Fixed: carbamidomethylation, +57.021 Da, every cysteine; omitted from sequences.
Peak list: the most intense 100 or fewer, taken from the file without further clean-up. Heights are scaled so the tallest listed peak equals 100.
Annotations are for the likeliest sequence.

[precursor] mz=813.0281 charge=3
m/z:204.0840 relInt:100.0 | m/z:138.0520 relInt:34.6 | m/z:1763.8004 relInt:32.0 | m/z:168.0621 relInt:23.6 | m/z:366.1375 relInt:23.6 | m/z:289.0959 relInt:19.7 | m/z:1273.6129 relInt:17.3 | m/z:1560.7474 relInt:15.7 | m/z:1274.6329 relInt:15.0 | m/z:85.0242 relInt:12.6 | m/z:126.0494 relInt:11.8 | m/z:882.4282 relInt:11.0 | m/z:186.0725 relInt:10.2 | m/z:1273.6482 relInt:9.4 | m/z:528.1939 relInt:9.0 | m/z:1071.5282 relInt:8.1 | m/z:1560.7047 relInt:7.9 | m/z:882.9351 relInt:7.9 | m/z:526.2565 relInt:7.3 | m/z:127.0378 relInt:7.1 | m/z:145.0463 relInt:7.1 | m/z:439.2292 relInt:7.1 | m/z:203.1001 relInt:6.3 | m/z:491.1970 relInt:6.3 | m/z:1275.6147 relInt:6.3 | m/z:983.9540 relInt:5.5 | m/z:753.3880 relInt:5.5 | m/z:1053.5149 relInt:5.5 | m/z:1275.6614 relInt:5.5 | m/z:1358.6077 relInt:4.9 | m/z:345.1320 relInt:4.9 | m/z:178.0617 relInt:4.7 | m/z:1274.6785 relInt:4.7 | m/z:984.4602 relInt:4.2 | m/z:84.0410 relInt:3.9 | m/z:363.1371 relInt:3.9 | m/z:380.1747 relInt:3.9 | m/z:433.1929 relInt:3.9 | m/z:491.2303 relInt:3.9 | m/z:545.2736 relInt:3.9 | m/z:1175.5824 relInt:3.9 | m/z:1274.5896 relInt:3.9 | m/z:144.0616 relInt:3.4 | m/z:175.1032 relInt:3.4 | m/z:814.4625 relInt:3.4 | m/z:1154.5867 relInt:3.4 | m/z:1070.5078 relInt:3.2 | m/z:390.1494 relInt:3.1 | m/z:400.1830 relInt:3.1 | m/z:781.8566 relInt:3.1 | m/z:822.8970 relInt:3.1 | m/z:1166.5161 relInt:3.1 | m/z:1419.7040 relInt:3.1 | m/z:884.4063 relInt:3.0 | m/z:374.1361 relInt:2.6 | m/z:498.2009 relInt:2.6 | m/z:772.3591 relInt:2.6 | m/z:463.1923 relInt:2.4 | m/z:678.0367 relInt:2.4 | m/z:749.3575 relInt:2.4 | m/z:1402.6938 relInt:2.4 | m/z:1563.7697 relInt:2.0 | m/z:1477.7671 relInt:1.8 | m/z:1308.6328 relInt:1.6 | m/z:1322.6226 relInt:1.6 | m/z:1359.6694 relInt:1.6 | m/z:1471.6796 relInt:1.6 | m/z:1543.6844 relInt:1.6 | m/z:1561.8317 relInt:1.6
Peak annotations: b2 (203.1001), HexNAc (204.0840), b3 (363.1371), HexHexNAc (366.1375), internal-TCQ (390.1494), b4 (491.1970), y4 (526.2565), Hex2HexNAc (528.1939), internal-PGYNI (545.2736), y6 (753.3880), y9 (1070.5078), y11 (1358.6077), Y0 (1560.7047), Y1 (1763.8004)
Proposed peptide: TTCQPGYNISYEK carrying about 876 Da of N-glycan of unsettled composition 0.90
Observed mass: 2436.062 Da

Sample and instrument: Sample source (organism): Schistosoma haematobium. Sample details: run type: fraction series; strain: Egyptian strain; extract: OFFGEL fraction, trypsin digest; fraction: 10. The peptides result from digestion with trypsin. Analysis was carried out on TripleTOF 5600.